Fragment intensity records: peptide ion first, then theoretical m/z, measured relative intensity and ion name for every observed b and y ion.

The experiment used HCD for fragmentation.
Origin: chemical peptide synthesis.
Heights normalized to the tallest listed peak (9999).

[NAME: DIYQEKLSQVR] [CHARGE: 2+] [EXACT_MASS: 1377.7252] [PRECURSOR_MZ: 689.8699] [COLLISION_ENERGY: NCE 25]
175.119 / 1191 <y1>
229.118 / 1588 <b2>
274.187 / 485 <y2>
392.182 / 1120 <b3>
402.246 / 591 <y3>
430.253 / 77 <y7^2>
489.278 / 2827 <y4>
494.283 / 1595 <y8^2>
520.240 / 691 <b4>
575.814 / 9999 <y9^2>
602.362 / 2993 <y5>
632.356 / 3608 <y10^2>
649.283 / 1255 <b5>
730.457 / 2959 <y6>
777.378 / 235 <b6>
859.500 / 2800 <y7>
890.462 / 798 <b7>
977.494 / 231 <b8>
987.558 / 1716 <y8>
1105.552 / 128 <b9>
1150.621 / 842 <y9>
1204.621 / 160 <b10>
END

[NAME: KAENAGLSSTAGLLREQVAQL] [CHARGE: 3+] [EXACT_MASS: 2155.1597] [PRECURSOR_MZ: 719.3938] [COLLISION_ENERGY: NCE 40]
132.102 / 9999 <y1>
200.139 / 3397 <b2>
260.160 / 2181 <y2>
329.182 / 6023 <b3>
386.203 / 2327 <b8^2>
443.225 / 2352 <b4>
514.262 / 1907 <b5>
571.283 / 9151 <b6>
684.367 / 6310 <b7>
771.400 / 2776 <b8>
799.928 / 2205 <b16^2>
843.468 / 3142 <y7>
863.958 / 4028 <b17^2>
956.552 / 2785 <y8>
1126.658 / 1809 <y10>
END

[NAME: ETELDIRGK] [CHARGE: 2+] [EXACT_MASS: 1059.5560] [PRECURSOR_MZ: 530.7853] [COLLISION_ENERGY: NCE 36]
204.134 / 552 <y2>
231.098 / 1510 <b2>
237.163 / 273 <y4^2>
294.677 / 260 <y5^2>
351.219 / 851 <y6^2>
360.140 / 458 <b3>
360.235 / 1608 <y3>
415.740 / 319 <y7^2>
466.264 / 712 <y8^2>
473.319 / 9999 <y4>
588.346 / 7372 <y5>
701.430 / 4008 <y6>
830.473 / 2978 <y7>
857.436 / 50 <b7>
914.458 / 205 <b8>
931.521 / 342 <y8>
END

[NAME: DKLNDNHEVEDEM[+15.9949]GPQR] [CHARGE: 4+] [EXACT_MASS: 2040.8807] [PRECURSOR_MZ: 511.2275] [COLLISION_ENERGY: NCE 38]
175.119 / 2790 <y1>
200.619 / 1474 <y3^2>
229.130 / 381 <y4^2>
244.129 / 1511 <b2>
302.647 / 196 <y5^2>
303.178 / 1490 <y2>
357.213 / 742 <b3>
400.230 / 4406 <y3>
419.196 / 864 <b7^2>
448.195 / 174 <y11^3>
457.252 / 9999 <y4>
471.256 / 256 <b4>
483.717 / 2634 <b8^2>
533.252 / 1086 <b9^2>
586.283 / 723 <b5>
597.773 / 893 <b10^2>
604.287 / 765 <y5>
655.286 / 2021 <b11^2>
700.326 / 295 <b6>
719.808 / 305 <b12^2>
837.385 / 458 <b7>
966.428 / 325 <b8>
1065.496 / 173 <b9>
1309.566 / 87 <b11>
END

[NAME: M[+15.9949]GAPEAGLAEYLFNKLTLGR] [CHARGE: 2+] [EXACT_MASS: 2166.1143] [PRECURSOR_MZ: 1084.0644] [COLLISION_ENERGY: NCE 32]
175.119 / 996 <y1>
205.064 / 8852 <b2>
232.140 / 2140 <y2>
276.101 / 7983 <b3>
345.224 / 1560 <y3>
446.272 / 3369 <y4>
502.197 / 973 <b5>
559.356 / 2319 <y5>
573.234 / 1108 <b6>
630.255 / 799 <b7>
687.451 / 1305 <y6>
712.898 / 612 <y12^2>
743.339 / 1144 <b8>
797.951 / 810 <y14^2>
801.494 / 2395 <y7>
814.376 / 513 <b9>
833.470 / 1546 <y15^2>
943.419 / 412 <b10>
946.517 / 9999 <y17^2>
948.562 / 4287 <y8>
982.036 / 1344 <y18^2>
1061.647 / 3278 <y9>
1106.482 / 464 <b11>
1224.710 / 4084 <y10>
1353.753 / 3818 <y11>
1424.790 / 6606 <y12>
1537.874 / 1522 <y13>
1594.895 / 4357 <y14>
1665.932 / 1588 <y15>
1794.975 / 654 <y16>
1892.028 / 2676 <y17>
END